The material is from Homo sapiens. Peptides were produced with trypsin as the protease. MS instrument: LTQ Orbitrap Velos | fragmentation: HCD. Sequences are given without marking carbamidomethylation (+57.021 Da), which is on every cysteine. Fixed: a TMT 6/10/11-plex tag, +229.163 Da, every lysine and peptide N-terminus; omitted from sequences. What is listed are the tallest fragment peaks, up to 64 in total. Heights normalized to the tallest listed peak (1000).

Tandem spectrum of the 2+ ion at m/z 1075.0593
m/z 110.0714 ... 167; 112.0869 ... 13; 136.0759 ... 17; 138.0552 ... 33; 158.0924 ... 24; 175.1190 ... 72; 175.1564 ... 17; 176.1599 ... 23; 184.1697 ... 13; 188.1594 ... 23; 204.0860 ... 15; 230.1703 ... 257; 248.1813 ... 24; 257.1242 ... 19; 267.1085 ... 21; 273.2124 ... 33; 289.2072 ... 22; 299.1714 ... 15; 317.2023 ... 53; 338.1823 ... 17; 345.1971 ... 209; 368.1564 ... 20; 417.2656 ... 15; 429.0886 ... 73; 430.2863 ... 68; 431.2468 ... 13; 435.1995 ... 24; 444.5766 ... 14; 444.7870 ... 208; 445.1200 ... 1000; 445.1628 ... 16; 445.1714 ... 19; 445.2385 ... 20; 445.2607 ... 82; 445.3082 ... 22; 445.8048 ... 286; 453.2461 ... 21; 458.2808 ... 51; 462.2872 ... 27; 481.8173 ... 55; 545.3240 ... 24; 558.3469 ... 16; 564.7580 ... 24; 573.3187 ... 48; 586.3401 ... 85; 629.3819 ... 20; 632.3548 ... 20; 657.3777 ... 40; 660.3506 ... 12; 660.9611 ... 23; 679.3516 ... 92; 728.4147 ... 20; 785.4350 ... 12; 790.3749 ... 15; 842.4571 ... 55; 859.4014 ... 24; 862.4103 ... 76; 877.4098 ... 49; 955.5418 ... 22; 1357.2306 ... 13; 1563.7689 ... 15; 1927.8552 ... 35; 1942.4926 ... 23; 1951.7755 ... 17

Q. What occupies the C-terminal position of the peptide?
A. Arginine (R)

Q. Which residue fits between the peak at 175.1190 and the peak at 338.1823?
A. It works out to 163.0633, which fits tyrosine (Y) (residue mass 163.0633).

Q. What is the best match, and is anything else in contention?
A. DIQAAGGIVTAEDLNNYR 99%

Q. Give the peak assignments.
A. intact tag = 230.1703 | b1 = 345.1971 | y5 = 679.3516 | b3 = 586.3401 | y1 = 175.1190 | a2 = 430.2863 | b7 = 842.4571 | a1 = 317.2023 | b2 = 458.2808 | b4 = 657.3777 | y3-NH3 = 435.1995 | y1-NH3 = 158.0924 | b8 = 955.5418 | a4 = 629.3819 | b5 = 728.4147 | internal AAGG = 257.1242 | immonium Y = 136.0759 | y2 = 338.1823 | a3 = 558.3469 | internal AGGI = 299.1714 | y15 = 1563.7689 | immonium R-NH3 = 112.0869 | b6 = 785.4350

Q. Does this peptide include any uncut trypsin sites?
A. No missed cleavages.

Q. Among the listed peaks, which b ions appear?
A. b1, b2, b3, b4, b5, b6, b7 and b8.

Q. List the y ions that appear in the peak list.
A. y1, y2, y5 and y15.